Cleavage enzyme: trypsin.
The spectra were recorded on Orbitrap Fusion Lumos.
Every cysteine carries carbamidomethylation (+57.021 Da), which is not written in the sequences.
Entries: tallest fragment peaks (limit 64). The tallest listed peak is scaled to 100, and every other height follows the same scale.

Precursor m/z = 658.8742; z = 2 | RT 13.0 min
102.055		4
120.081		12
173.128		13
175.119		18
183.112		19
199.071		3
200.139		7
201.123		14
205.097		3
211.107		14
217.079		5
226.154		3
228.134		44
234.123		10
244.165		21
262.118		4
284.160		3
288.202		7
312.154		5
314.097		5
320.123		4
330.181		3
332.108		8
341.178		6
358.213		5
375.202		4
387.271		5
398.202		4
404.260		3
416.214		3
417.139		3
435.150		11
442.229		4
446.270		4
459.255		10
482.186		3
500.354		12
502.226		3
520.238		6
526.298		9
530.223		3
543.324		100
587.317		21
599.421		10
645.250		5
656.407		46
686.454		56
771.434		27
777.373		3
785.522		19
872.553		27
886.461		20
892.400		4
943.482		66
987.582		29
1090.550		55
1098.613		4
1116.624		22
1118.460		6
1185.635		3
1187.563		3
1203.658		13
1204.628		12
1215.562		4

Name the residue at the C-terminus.
The residue is arginine (R).

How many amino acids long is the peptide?
12 residues long.

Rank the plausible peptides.
1. LSEDSVSVLVLR - almost certain, 99%

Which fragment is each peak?
102.055 immonium E
173.128 a2+
175.119 y1+
183.112 b2-H2O+
201.123 b2+
288.202 y2+
312.154 b3-H2O+
314.097 SED-H2O internal
332.108 SED internal
387.271 y3+
500.354 y4+
599.421 y5+
686.454 y6+
785.522 y7+
872.553 y8+
987.582 y9+
1098.613 y10-H2O+
1116.624 y10+
1185.635 y11-H2O+
1203.658 y11+

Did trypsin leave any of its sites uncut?
None.